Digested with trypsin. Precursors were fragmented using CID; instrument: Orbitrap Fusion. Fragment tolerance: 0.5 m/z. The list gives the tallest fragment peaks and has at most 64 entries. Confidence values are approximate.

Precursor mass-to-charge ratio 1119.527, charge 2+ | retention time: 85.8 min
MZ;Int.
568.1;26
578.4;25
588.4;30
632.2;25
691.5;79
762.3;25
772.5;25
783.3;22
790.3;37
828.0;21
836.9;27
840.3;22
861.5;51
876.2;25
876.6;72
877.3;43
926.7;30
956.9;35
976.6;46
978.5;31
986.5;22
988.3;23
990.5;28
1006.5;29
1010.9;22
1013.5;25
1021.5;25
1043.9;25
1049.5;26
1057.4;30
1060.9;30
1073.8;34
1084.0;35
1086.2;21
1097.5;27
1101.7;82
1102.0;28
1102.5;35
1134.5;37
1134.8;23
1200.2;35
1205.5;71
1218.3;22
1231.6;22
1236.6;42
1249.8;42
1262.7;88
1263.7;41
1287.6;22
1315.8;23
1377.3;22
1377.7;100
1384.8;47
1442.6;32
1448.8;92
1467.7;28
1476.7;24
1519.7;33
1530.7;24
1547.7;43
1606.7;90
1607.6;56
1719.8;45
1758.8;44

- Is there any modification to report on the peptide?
  Yes. Reportable: carbamidomethylation on C4.

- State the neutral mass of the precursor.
  Applying (m/z − 1.00728) × 2 yields 2237.039 Da.

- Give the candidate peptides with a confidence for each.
    ASSC[+57.0215]ILSAADGSELNATQLDSK	0.99

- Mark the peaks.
  632.2 = y12 2+ or b6, 691.5 = y6, 772.5 = b8-H2O, 790.3 = b8, 861.5 = b9, 876.6 = y8, 976.6 = b10, 988.3 = y19-H2O 2+, 1231.6 = b13-H2O, 1262.7 = y12, 1263.7 = y12 13C, 1377.7 = y13, 1448.8 = y14, 1476.7 = b15, 1519.7 = y15, 1530.7 = b16-NH3, 1547.7 = b16, 1606.7 = y16, 1607.6 = y16 13C, 1719.8 = y17

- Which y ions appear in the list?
  y6, y8, y12, y13, y14, y15, y16 and y17.

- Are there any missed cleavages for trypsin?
  None present.

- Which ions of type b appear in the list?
  b8, b9, b10, b15 and b16.

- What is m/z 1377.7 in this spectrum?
  The identity of the m/z 1377.7 peak is y13: the last 13 residues (DGSELNATQLDSK), charge 1+.